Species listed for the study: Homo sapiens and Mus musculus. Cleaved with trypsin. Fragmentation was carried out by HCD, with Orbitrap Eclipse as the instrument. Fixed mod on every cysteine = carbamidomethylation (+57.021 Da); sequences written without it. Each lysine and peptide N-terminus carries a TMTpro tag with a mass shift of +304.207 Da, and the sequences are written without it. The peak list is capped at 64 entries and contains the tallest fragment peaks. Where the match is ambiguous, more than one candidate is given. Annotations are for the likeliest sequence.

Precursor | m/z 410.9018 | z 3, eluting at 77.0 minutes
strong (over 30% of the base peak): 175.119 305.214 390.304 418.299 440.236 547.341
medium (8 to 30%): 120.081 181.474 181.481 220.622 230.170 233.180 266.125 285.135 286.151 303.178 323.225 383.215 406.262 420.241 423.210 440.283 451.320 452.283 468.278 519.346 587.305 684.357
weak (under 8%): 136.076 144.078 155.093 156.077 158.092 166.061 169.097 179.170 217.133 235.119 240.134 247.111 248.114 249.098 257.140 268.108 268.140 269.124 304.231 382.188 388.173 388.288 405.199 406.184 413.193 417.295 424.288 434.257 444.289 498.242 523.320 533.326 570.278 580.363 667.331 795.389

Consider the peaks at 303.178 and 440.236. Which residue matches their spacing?
A difference of 137.058 is observed; it matches histidine (H), residue mass 137.059.

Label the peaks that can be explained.
* 175.12 = y1 +R
* 303.18 = y2 +Q
* 440.24 = y3 +H
* 220.62 = y3^2
* 587.31 = y4 +F
* 684.36 = y5 +P
* 418.30 = b1 +L
* 547.34 = b2 +E
* 158.09 = y1-17
* 286.15 = y2-17
* 423.21 = y3-17
* 570.28 = y4-17
* 667.33 = y5-17
* 795.39 = y6-18
* 390.30 = a1
* 519.35 = a2
* 257.14 = FH-28 internal
* 266.13 = HQ internal
* 285.14 = FH internal
* 382.19 = PFH internal
* 413.19 = FHQ internal
* 120.08 = immonium F
* 305.21 = intact tag

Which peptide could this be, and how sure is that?
LEPFHQR
ID confidence: confident